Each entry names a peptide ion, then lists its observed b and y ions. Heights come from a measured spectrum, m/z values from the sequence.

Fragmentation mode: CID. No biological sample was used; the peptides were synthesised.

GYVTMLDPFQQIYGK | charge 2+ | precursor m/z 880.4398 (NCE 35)
- 320.160 / 21 (b3+)
- 367.198 / 172 (y3+)
- 421.208 / 53 (b4+)
- 442.237 / 7 (y7++)
- 480.282 / 70 (y4+)
- 490.764 / 10 (y8++)
- 548.277 / 77 (y9++)
- 552.249 / 122 (b5+)
- 604.819 / 13 (y10++)
- 608.340 / 84 (y5+)
- 665.333 / 275 (b6+)
- 670.339 / 23 (y11++)
- 720.863 / 107 (y12++)
- 736.399 / 56 (y6+)
- 770.397 / 82 (y13++)
- 780.360 / 282 (b7+)
- 851.929 / 4 (y14++)
- 883.467 / 1 (y7+)
- 980.520 / 902 (y8+)
- 1024.481 / 44 (b9+)
- 1095.547 / 999 (y9+)
- 1152.539 / 72 (b10+)
- 1208.631 / 505 (y10+)
- 1280.598 / 64 (b11+)
- 1339.672 / 118 (y11+)
- 1393.682 / 201 (b12+)
- 1440.719 / 94 (y12+)
- 1539.788 / 24 (y13+)
- 1556.745 / 138 (b13+)
- 1613.767 / 21 (b14+)

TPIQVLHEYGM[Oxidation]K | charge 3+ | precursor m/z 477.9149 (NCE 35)
- 147.113 / 6 (y1+)
- 199.108 / 94 (b2+)
- 294.148 / 41 (y2+)
- 312.192 / 74 (b3+)
- 322.141 / 6 (y5++)
- 351.170 / 39 (y3+)
- 390.671 / 140 (y6++)
- 395.235 / 188 (b7++)
- 440.250 / 35 (b4+)
- 447.213 / 99 (y7++)
- 459.756 / 214 (b8++)
- 496.747 / 217 (y8++)
- 514.233 / 98 (y4+)
- 539.319 / 55 (b5+)
- 541.287 / 14 (b9++)
- 560.776 / 350 (y9++)
- 569.798 / 20 (b10++)
- 617.318 / 999 (y10++)
- 643.276 / 241 (y5+)
- 643.316 / 241 (b11++)
- 652.403 / 148 (b6+)
- 665.845 / 698 (y11++)
- 780.334 / 60 (y6+)
- 789.462 / 19 (b7+)
- 893.419 / 26 (y7+)
- 918.504 / 6 (b8+)
- 992.487 / 23 (y8+)
- 1081.568 / 5 (b9+)
- 1120.546 / 2 (y9+)
- 1138.589 / 6 (b10+)

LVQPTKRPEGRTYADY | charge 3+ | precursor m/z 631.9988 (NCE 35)
- 182.081 / 2 (y1+)
- 213.160 / 46 (b2+)
- 297.108 / 8 (y2+)
- 341.218 / 56 (b3+)
- 368.145 / 1 (y3+)
- 412.261 / 6 (b7++)
- 423.193 / 1 (y7++)
- 438.271 / 1 (b4+)
- 487.714 / 1 (y8++)
- 531.209 / 1 (y4+)
- 536.241 / 7 (y9++)
- 539.319 / 11 (b5+)
- 614.291 / 28 (y10++)
- 631.870 / 1 (b11++)
- 632.256 / 1 (y5+)
- 667.414 / 1 (b6+)
- 678.339 / 20 (y11++)
- 682.394 / 3 (b12++)
- 728.863 / 47 (y12++)
- 763.926 / 1 (b13++)
- 777.389 / 999 (y13++)
- 788.357 / 1 (y6+)
- 799.444 / 11 (b14++)
- 823.515 / 9 (b7+)
- 841.418 / 666 (y14++)
- 845.379 / 22 (y7+)
- 856.958 / 32 (b15++)
- 890.952 / 62 (y15++)
- 974.421 / 1 (y8+)
- 1049.610 / 1 (b9+)
- 1071.474 / 16 (y9+)
- 1227.575 / 1 (y10+)
- 1355.670 / 1 (y11+)

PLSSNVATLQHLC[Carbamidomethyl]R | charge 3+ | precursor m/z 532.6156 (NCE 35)
- 175.119 / 8 (y1+)
- 211.144 / 75 (b2+)
- 293.150 / 19 (y4++)
- 298.176 / 21 (b3+)
- 335.150 / 35 (y2+)
- 357.179 / 3 (y5++)
- 413.721 / 15 (y6++)
- 448.234 / 51 (y3+)
- 464.245 / 28 (y7++)
- 499.764 / 93 (y8++)
- 549.298 / 23 (y9++)
- 574.807 / 30 (b11++)
- 585.293 / 89 (y4+)
- 598.320 / 32 (b6+)
- 606.319 / 36 (y10++)
- 631.349 / 15 (b12++)
- 649.835 / 105 (y11++)
- 669.357 / 20 (b7+)
- 693.351 / 999 (y12++)
- 711.364 / 7 (b13++)
- 713.351 / 76 (y5+)
- 749.893 / 158 (y13++)
- 770.404 / 19 (b8+)
- 826.435 / 23 (y6+)
- 883.488 / 3 (b9+)
- 927.483 / 35 (y7+)
- 998.520 / 34 (y8+)
- 1011.547 / 6 (b10+)
- 1097.588 / 3 (y9+)
- 1211.631 / 5 (y10+)

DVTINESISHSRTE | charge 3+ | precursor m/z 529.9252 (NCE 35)
- 148.060 / 1 (y1+)
- 203.108 / 2 (y3++)
- 215.103 / 109 (b2+)
- 249.108 / 5 (y2+)
- 315.154 / 18 (y5++)
- 316.150 / 33 (b3+)
- 358.670 / 21 (y6++)
- 405.209 / 10 (y3+)
- 415.212 / 25 (y7++)
- 429.234 / 27 (b4+)
- 458.728 / 141 (y8++)
- 492.241 / 82 (y4+)
- 543.277 / 10 (b5+)
- 548.767 / 8 (b10++)
- 580.271 / 280 (y10++)
- 592.283 / 7 (b11++)
- 629.300 / 27 (y5+)
- 636.813 / 211 (y11++)
- 670.334 / 20 (b12++)
- 672.320 / 117 (b6+)
- 687.336 / 999 (y12++)
- 716.332 / 23 (y6+)
- 720.857 / 96 (b13++)
- 759.352 / 6 (b7+)
- 829.416 / 3 (y7+)
- 872.436 / 2 (b8+)
- 916.448 / 2 (y8+)
- 959.468 / 1 (b9+)
- 1045.491 / 1 (y9+)
- 1272.618 / 1 (y11+)

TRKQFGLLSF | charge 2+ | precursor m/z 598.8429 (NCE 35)
- 253.118 / 224 (y2+)
- 258.156 / 112 (b2+)
- 331.193 / 64 (b5++)
- 359.703 / 14 (b6++)
- 366.202 / 85 (y3+)
- 386.251 / 105 (b3+)
- 416.245 / 259 (b7++)
- 470.269 / 40 (y8++)
- 472.787 / 999 (b8++)
- 479.286 / 27 (y4+)
- 514.310 / 250 (b4+)
- 516.303 / 719 (b9++)
- 536.308 / 28 (y5+)
- 548.319 / 32 (y9++)
- 661.378 / 237 (b5+)
- 683.376 / 107 (y6+)
- 718.399 / 110 (b6+)
- 811.435 / 18 (y7+)
- 831.484 / 504 (b7+)
- 939.530 / 55 (y8+)
- 944.568 / 368 (b8+)
- 1031.600 / 71 (b9+)

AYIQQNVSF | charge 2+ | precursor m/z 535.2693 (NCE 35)
- 166.086 / 374 (y1+)
- 235.108 / 162 (b2+)
- 253.118 / 757 (y2+)
- 348.192 / 155 (b3+)
- 352.187 / 164 (y3+)
- 466.230 / 461 (y4+)
- 476.250 / 292 (b4+)
- 594.288 / 350 (y5+)
- 604.309 / 414 (b5+)
- 718.352 / 172 (b6+)
- 722.347 / 164 (y6+)
- 817.420 / 999 (b7+)
- 835.431 / 38 (y7+)
- 904.452 / 691 (b8+)

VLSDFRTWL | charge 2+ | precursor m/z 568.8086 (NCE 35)
- 213.160 / 250 (b2+)
- 288.169 / 124 (y4++)
- 300.192 / 85 (b3+)
- 318.181 / 40 (y2+)
- 410.222 / 46 (b7++)
- 415.219 / 53 (b4+)
- 419.216 / 29 (y6++)
- 419.229 / 29 (y3+)
- 462.732 / 357 (y7++)
- 503.261 / 300 (b8++)
- 519.274 / 101 (y8++)
- 562.287 / 12 (b5+)
- 575.330 / 70 (y4+)
- 718.388 / 47 (b6+)
- 722.398 / 105 (y5+)
- 819.436 / 42 (b7+)
- 837.425 / 129 (y6+)
- 924.457 / 999 (y7+)
- 1005.515 / 30 (b8+)
- 1037.542 / 14 (y8+)